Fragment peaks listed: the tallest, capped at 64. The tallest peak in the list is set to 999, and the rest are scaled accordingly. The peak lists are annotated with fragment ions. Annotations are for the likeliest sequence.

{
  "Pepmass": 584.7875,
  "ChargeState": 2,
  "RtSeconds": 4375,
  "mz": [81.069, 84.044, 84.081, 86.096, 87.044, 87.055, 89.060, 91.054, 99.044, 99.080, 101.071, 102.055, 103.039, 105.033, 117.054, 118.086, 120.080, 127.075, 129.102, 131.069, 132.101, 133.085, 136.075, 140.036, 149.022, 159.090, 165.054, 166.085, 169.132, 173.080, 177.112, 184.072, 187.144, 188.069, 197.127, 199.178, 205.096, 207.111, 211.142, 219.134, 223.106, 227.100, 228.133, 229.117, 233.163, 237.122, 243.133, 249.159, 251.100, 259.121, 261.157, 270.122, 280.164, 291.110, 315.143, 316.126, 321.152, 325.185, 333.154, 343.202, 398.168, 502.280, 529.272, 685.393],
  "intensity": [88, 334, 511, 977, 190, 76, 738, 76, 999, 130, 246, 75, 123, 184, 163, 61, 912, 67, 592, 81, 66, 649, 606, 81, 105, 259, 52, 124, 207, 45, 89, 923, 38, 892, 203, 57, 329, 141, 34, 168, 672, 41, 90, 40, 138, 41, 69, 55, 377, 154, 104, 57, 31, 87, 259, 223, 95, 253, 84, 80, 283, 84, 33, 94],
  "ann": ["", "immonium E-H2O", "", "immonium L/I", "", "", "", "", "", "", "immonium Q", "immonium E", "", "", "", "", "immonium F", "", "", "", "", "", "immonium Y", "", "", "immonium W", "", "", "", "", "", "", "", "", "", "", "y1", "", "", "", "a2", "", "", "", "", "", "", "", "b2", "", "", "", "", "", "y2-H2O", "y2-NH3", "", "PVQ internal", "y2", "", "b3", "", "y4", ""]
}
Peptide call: SYFIEPVQW
Estimated probability: 0.98
Chemical formula: C58H77N11O15 | Precursor error: +0.3 ppm | Share of listed intensity explained: 39% | From protein: Dual specificity protein phosphatase 12 (DUSP12, Q9UNI6) | Protein positions: 267-275 | Species: Homo sapiens | Measured neutral mass: 1167.560 Da | Residues whose order the peaks leave open: S1-Y2, I4-E5, P6-V7

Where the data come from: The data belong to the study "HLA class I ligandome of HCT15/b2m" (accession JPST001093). Sample source (organism): Homo sapiens. Enzyme field: none; sample not digested. Instrument | Q Exactive.